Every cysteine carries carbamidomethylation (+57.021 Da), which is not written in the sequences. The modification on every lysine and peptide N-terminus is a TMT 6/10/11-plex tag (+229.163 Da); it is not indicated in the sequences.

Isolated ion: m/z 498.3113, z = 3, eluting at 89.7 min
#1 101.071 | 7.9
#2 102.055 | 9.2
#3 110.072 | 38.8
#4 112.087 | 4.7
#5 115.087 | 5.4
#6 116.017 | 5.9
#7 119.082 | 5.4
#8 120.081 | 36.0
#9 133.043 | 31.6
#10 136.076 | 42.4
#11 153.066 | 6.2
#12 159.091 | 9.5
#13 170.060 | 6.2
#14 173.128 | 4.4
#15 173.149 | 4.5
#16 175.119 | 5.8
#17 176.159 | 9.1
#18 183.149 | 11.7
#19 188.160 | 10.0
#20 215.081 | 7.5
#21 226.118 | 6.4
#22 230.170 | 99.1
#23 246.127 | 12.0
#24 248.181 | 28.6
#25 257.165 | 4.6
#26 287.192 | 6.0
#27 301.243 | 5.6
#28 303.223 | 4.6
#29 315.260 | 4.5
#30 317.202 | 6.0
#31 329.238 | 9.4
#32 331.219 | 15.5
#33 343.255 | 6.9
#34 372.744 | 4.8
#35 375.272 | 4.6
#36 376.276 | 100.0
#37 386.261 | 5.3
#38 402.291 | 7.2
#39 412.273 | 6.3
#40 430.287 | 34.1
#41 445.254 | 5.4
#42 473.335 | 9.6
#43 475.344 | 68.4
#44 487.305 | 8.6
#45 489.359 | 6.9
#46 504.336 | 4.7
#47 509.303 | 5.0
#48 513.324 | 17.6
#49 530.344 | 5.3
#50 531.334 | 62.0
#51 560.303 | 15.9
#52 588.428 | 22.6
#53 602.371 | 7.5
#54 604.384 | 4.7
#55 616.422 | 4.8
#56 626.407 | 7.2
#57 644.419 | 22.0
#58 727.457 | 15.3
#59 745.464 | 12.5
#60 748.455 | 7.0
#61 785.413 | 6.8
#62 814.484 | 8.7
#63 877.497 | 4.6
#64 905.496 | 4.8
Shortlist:
#1 TVTLTCLVK, confident, 99%
Calculated mass: 1491.9100 Da
Backbone bonds with an ion: 8 of 8
Measured neutral mass: 1491.912 Da
Residues whose order the peaks leave open: none
Assignments: 133.04 imm C(cam), 230.17 cleaved tag, 303.22 a1, 331.22 b1, 376.28 y1, 402.29 a2, 412.27 b2-H2O, 430.29 b2, 475.34 y2, 513.32 b3-H2O, 531.33 b3, 588.43 y3, 616.42 a4, 626.41 b4-H2O, 644.42 b4, 727.46 b5-H2O, 745.46 b5, 748.46 y4, 877.50 a6, 905.50 b6

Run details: Organism of origin: Canis lupus familiaris. The sample: material: blood plasma. For digestion, trypsin was used. Mass spectrometer used: Q Exactive Plus.